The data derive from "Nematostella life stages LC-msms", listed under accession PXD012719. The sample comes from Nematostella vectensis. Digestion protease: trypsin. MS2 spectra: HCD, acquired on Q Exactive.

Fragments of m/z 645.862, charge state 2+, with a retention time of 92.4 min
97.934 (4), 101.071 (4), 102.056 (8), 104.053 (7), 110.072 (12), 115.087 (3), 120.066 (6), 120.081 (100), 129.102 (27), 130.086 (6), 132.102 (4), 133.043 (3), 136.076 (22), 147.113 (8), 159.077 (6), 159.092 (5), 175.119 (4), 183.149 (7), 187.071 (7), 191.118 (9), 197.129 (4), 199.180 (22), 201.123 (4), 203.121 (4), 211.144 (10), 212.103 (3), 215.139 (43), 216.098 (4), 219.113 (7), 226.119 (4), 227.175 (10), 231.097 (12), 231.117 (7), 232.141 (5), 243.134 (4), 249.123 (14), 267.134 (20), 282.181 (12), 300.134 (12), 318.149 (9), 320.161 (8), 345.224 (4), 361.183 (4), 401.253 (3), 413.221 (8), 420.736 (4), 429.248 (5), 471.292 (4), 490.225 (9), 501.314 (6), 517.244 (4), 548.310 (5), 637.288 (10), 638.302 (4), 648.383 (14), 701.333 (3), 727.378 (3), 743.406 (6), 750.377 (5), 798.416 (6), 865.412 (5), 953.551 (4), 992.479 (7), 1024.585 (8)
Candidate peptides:
#1 ILKQEMPLAFT - secure
PTMs: none; Formula: C60H99N13O16S; Theoretical neutral mass: 1289.7053 Da; Explained intensity: 42%; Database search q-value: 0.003; Source protein: Vinculin (NEMVEDRAFT_v1g245872, A7SKI3); Residues: 68-78; Specificity: one end was not made by the enzyme
Assigned peaks: [(120.066, "y1"), (267.134, "y2"), (548.310, "y5"), (227.175, "b2"), (743.406, "b6"), (420.736, "b7^2"), (953.551, "b8"), (1024.585, "b9"), (102.056, "y1-H2O"), (249.123, "y2-H2O"), (320.161, "y3-H2O"), (199.180, "a2"), (282.181, "internal PLA"), (413.221, "internal MPLA"), (429.248, "internal PLAF"), (517.244, "internal KQEM"), (101.071, "Q immonium"), (104.053, "M immonium"), (120.081, "F immonium")]